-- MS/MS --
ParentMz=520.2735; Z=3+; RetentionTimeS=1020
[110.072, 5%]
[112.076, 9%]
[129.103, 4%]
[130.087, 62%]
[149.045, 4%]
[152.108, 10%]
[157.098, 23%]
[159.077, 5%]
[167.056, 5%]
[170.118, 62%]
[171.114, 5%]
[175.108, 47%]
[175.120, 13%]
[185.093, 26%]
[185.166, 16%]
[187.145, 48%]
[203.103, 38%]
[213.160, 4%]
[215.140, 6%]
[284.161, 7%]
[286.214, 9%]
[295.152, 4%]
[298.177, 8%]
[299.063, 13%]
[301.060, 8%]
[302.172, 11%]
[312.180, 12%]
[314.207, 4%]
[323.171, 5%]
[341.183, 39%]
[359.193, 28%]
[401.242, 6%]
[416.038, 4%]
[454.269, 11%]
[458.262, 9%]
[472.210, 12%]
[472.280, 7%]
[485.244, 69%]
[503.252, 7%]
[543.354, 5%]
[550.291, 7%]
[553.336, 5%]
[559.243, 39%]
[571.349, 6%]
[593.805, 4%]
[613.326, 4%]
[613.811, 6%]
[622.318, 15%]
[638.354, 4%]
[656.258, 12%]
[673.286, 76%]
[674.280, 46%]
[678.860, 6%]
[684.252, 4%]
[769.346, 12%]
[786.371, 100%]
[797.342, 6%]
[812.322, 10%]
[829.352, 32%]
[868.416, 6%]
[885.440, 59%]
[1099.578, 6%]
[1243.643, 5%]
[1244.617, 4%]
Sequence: TTLGSK[+86.0368]VINSC[+57.0215]HR [90%]
Monoisotopic mass: 1557.7933 Da
Mass error: +3.4 ppm
Matched intensity: 62%
Bonds covered: 11 of 12
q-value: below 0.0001
From protein: T-complex protein 1 subunit epsilon (Cct5, P80316)
Residues: 171-183
Protein's organism: Mus musculus
Observed mass: 1557.799 Da
Fragment ions: 110.072 immonium H | 171.114 int(LG) | 175.108 a2 | 175.120 y1 | 185.093 b2-H2O | 185.166 int(VI-CO) | 187.145 int(TL-CO) | 203.103 b2 | 213.160 int(VI) | 215.140 int(TL) | 284.161 int(SK[+86.0368]-H2O) | 286.214 int(K[+86.0368]V-CO) | 295.152 y2-NH3 | 298.177 b3-H2O | 302.172 int(SK[+86.0368]) | 312.180 y2 | 314.207 int(K[+86.0368]V) | 341.183 int(GSK[+86.0368]-H2O) | 359.193 int(GSK[+86.0368]) | 401.242 int(SK[+86.0368]V) | 458.262 int(GSK[+86.0368]V) | 472.210 y3 | 472.280 int(LGSK[+86.0368]) | 550.291 y8++ | 559.243 y4 | 593.805 y9++ | 622.318 y10++ | 656.258 y5-NH3 | 673.286 y5 | 678.860 y11++ | 769.346 y6-NH3 | 786.371 y6 | 868.416 y7-NH3 | 885.440 y7 | 1099.578 y8

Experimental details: The sample originates from Mus musculus. The enzyme used for digestion was trypsin. Fragment spectra were generated by HCD and measured on Q Exactive Plus.